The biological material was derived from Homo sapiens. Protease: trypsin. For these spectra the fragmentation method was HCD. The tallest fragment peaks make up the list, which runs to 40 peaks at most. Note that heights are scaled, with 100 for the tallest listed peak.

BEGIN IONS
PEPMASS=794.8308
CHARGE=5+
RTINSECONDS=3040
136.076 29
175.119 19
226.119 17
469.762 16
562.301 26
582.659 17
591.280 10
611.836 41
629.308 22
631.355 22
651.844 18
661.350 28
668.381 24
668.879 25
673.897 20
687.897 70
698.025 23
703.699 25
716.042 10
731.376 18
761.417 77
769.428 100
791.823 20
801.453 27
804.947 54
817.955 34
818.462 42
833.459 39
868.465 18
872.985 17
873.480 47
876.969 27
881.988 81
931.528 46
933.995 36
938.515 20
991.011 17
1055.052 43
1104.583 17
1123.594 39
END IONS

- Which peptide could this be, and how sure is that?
  GLYRIRVSTGASLYAGSNNQVQLWLVGQHGEAALGKR (0.99)

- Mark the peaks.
  Imm-Y 136.076
y1 175.119
y9^2 469.762
y11^2 562.301
y12^2 611.836
b12^2 631.355
y13^2 668.381
y13^2+i 668.879
b13^2 687.897
b20^3 703.699
y14^2 761.417
b14^2 769.428
y8 801.453
b15^2 804.947
y15^2 817.955
y15^2+i 818.462
b16^2 833.459
b17-NH3^2 868.465
y16-H2O^2 872.985
y16-NH3^2 873.480
b17^2 876.969
y16^2 881.988
y17^2 931.528
b18^2 933.995
y9 938.515
b19^2 991.011
b20^2 1055.052
b21^2 1104.583
y11 1123.594

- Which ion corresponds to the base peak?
  mz=769.428; ion=b14^2; description=the first 14 residues (GLYRIRVSTGASLY), charge 2+